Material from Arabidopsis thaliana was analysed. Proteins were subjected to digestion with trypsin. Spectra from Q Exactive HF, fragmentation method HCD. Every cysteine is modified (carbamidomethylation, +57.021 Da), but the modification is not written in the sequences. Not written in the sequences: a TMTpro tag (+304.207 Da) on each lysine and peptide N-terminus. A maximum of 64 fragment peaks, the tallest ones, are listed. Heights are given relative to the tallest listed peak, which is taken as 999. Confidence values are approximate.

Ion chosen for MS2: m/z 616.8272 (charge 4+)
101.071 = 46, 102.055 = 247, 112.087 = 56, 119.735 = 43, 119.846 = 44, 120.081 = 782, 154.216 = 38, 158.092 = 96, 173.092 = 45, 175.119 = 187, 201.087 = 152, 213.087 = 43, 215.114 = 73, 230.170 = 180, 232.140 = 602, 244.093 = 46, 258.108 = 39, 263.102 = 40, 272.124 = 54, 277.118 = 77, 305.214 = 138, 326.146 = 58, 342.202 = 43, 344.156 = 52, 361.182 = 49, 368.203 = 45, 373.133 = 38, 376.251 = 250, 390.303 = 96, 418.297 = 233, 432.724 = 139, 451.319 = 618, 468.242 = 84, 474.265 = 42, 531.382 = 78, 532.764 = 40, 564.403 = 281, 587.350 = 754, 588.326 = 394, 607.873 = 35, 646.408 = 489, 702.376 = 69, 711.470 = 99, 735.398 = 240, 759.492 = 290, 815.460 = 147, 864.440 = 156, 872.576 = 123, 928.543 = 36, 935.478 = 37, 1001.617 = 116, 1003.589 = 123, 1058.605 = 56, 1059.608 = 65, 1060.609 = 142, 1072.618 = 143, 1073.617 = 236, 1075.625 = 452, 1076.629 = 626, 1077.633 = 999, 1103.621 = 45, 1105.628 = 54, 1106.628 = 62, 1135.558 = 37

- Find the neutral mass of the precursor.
  2463.280 Da, obtained as 4 × (m/z − 1.00728).

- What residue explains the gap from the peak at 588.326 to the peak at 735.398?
  The gap comes to 147.072. The residue that fits is phenylalanine (F), residue mass 147.068.

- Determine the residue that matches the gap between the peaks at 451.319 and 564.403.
  Observed difference: 113.084. Matching residue: leucine or isoleucine (L/I). Residue mass: 113.084.

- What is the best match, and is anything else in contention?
  APDFEAEAVFDQEFIK (99%)

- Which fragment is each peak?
  imm. Q = 101.071 | imm. E = 102.055 | imm. F = 120.081 | int. AEA = 272.124 | whole tag = 305.214 | int. DQE = 373.133 | b1 = 376.251 | y1 = 451.319 | y2 = 564.403 | b3 = 588.326 | y3 = 711.470 | b4 = 735.398 | b5 = 864.440 | b6 = 935.478 | b8 = 1135.558
Another precursor seems to contribute: IIDLIEGR [z=2] - y1 = 175.119 | y2 = 232.140 | y3 = 361.182 | y4 = 474.265 | b2 = 531.382 | y5 = 587.350 | b3 = 646.408 | y6 = 702.376 | b4 = 759.492 | y7 = 815.460 | b5 = 872.576 | b6 = 1001.617